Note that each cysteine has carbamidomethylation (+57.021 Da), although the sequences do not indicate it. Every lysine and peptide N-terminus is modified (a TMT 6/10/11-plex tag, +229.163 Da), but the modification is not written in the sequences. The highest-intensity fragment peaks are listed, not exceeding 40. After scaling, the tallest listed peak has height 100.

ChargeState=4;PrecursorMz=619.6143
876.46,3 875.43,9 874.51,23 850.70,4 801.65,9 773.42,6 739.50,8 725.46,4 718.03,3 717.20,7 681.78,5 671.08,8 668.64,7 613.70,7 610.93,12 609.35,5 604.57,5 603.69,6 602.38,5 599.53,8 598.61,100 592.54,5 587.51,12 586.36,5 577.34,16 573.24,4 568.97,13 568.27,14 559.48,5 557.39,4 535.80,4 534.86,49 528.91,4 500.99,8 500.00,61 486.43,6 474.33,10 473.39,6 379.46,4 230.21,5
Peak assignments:
y5^2 500.00
y11^3 534.86
b6 874.51
y6^2 568.27
b2 474.33
y11^2 801.65
b6+i 875.43
b12^2 739.50
b11^2 671.08
y2 473.39
b9^2 557.39
Candidates:
* MIPTSDPAANLHPAKPK [secure, 99%]
Modified residues: only the fixed ones | Mass error: -0.3 ppm | Specificity: one end was not made by the enzyme | Residues the ladder does not order: M1-I2, P3-D6, P7-A9, N10-L11, P13-K15, P16-K17

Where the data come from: The sample was obtained from Homo sapiens. The study used BioID2 proximity labeling in intact cells to find proteins that selectively interact with the GTP-bound (active) form of Gαi1. Biotinylated proteins from cells expressing BioID2-tagged Gαi1 constructs, including a constitutively active mutant, were compared by TMT 10-plex quantitative proteomics. All conditions are multiplexed in one pooled, fractionated sample. The peptides come from proteins digested with trypsin. Fragmentation: CID; instrument: Orbitrap Fusion. Fragments were measured at unit resolution, so match them within 0.5 m/z.